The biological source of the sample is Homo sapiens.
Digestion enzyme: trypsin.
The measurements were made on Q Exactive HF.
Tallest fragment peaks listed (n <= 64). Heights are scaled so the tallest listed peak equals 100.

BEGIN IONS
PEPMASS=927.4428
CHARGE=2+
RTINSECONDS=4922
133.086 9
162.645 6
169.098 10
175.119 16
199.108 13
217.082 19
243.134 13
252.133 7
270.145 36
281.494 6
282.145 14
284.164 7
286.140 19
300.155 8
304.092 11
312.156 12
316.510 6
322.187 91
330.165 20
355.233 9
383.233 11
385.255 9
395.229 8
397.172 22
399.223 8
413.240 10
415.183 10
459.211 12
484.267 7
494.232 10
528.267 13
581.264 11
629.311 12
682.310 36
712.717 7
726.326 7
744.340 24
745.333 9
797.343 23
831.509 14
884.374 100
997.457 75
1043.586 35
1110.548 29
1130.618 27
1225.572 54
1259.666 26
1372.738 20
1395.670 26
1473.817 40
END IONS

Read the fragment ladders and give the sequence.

With a charge of 2+, the precursor at m/z 927.4428 amounts to 1852.871 Da as a neutral molecule.

y series (read from the C-terminus; start 19.018, water plus a proton):
y1 175.119: +156.101 = R
y2 322.187: +147.068 = F
y4 494.232: +172.045 = possibly D + G
y5 581.264: +87.032 = S
y6 682.310: +101.046 = T
y7 797.343: +115.033 = D
y8 884.374: +87.031 = S
y9 997.457: +113.083 = L/I
y10 1110.548: +113.091 = L/I
y11 1225.572: +115.024 = D
y? 1395.670: +170.098 = possibly A + V, or G + L/I
End of the y ladder to MH+: 458.21 = a gap, left open

b series, N-terminal end first, starting from the mass of a proton (1.007):
b2 217.082: +216.075 = possibly D + T, or E + S
b3 330.165: +113.083 = L/I
b4 459.211: +129.046 = E
b? 629.311: +170.100 = possibly A + V, or G + L/I
b? 744.340: +115.029 = D

Partial sequence: [gap 216.075]LE[gap 170.100]DLLSDTS[gap 172.045]FR. Leu and Ile weigh the same, so both are written L.

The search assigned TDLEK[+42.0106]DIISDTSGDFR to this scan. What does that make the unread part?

216.075: TD, 216.075 by calculation
170.100: K[+42.0106], 170.106 by calculation
172.045: GD, 172.048 by calculation
Total: 1852.869 Da calculated, 1852.871 Da from the precursor.

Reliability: very strong
Identified fragments:
- 884.374: y8
- 322.187: y2
- 997.457: y9
- 1225.572: y11
- 682.310: y6
- 1110.548: y10
- 1395.670: y12
- 744.340: b6
- 797.343: y7
- 397.172: internal EK[+42.0106]D-18
- 330.165: b3
- 217.082: b2
- 286.140: internal K[+42.0106]D
- 175.119: y1
- 282.145: internal EK[+42.0106]-18
- 528.267: internal DLEK[+42.0106]
- 243.134: internal LE
- 459.211: b4
- 312.156: b3-18
- 629.311: b5
- 581.264: y5
- 494.232: y4
- 415.183: internal EK[+42.0106]D
- 413.240: internal LEK[+42.0106]
- 300.155: internal EK[+42.0106]
- 395.229: internal LEK[+42.0106]-18
- 399.223: internal K[+42.0106]DI
- 726.326: b6-18